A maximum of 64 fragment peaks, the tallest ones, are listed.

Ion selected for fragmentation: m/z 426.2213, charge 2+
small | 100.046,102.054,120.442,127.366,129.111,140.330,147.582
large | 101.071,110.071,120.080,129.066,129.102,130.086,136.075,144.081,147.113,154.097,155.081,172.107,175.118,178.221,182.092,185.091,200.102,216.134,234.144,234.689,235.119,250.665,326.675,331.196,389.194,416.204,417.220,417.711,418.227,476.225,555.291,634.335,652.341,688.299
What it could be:
1. QAPHSPSK (99%)
Modifications: none | Theoretical neutral mass: 850.4297 Da | Share of listed intensity explained: 72% | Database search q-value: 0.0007 | Peptide ends: one end was not made by the enzyme | Stretches of unproven order: Q1-A2
Peak identities: 652.34 = y6; 417.71 = parent-NH3^2; 129.10 = y1-H2O; 418.23 = y4; 110.07 = immonium H; 172.11 = a2; 331.20 = y3; 147.11 = y1; 182.09 = b2-H2O; 326.68 = y6^2; 235.12 = int(PH); 417.22 = parent-H2O^2; 555.29 = y5; 234.14 = y2; 130.09 = y1-NH3; 200.10 = b2; 634.34 = y6-H2O; 688.30 = b7-NH3; 416.20 = b4-H2O; 185.09 = int(SP); 101.07 = a1; 216.13 = y2-H2O

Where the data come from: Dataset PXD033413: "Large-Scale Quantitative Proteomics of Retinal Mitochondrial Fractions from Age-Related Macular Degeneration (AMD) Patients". The sample was prepared from Homo sapiens. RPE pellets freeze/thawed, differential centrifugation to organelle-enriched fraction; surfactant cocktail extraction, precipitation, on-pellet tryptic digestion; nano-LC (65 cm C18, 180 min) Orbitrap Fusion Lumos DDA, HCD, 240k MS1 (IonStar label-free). The sample: material: retinal pigment epithelium, organelle-enriched fraction; clinical group: no AMD (Minnesota Grading System stage 1). The sample was digested using trypsin. Acquired on Orbitrap Fusion Lumos.